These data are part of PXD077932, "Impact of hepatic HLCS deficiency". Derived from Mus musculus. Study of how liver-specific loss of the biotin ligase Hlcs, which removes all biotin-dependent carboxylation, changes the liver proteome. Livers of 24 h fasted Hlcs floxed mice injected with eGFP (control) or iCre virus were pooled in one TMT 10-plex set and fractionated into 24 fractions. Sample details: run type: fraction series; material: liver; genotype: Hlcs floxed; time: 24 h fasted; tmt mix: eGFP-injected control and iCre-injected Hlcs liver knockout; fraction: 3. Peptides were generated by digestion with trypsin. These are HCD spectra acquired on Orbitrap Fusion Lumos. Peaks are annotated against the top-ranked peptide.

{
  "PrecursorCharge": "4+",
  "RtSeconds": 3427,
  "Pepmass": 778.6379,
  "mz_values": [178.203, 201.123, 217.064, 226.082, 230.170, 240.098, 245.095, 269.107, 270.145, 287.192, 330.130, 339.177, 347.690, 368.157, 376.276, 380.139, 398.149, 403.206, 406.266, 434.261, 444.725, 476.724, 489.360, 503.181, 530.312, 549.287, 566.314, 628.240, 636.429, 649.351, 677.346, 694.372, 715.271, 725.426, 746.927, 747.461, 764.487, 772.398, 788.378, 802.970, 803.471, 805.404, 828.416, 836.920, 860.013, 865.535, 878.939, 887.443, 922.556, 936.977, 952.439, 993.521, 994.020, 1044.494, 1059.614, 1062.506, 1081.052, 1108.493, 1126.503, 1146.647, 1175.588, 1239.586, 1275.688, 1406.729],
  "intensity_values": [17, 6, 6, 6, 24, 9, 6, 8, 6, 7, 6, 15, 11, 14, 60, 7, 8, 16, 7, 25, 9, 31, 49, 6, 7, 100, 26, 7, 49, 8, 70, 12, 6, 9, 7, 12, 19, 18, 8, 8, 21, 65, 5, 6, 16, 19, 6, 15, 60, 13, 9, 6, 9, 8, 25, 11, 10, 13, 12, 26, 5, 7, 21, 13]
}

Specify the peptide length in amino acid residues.
Length: 23 residues.

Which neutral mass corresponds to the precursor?
The neutral mass is 3110.522 Da, from (m/z − 1.00728) × 4.

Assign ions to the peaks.
376.276	y1 +K[TMT6plex]
489.360	y2 +L
636.429	y3 +F
764.487	y4 +Q
865.535	y5 +T
922.556	y6 +G
1059.614	y7 +H
530.312	y7²⁺
1146.647	y8 +S
1275.688	y9 +E
1406.729	y10 +M
772.398	y11²⁺ +H
836.920	y12²⁺ +E
887.443	y13²⁺ +T
936.977	y14²⁺ +V
993.521	y15²⁺ +L
287.192	b1 +[TMT6plex]-G
434.261	b2 +F
549.287	b3 +D
677.346	b4 +Q
805.404	b5 +Q
952.439	b6 +M[Oxidation]
1126.503	b8 +SS
1239.586	b9 +L
747.461	y4-NH3
788.378	b5-NH3
1062.506	b8-CH4SO
1108.493	b8-H2O
1175.588	b9-CH4SO
406.266	a2
649.351	a4
201.123	SL internal
269.107	HM internal
368.157	TEH internal
380.139	EHM-H2O internal
398.149	EHM internal
230.170	cleaved tag
994.020	y15²⁺ isotope

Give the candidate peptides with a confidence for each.
1) [TMT6plex]-GFDQQM[Oxidation]SSLVTEHMESHGTQFLK[TMT6plex] [99%]

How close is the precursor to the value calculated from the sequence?
The error is +0.6 ppm relative to the theoretical m/z of 778.6375.

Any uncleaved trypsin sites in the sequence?
The peptide contains none.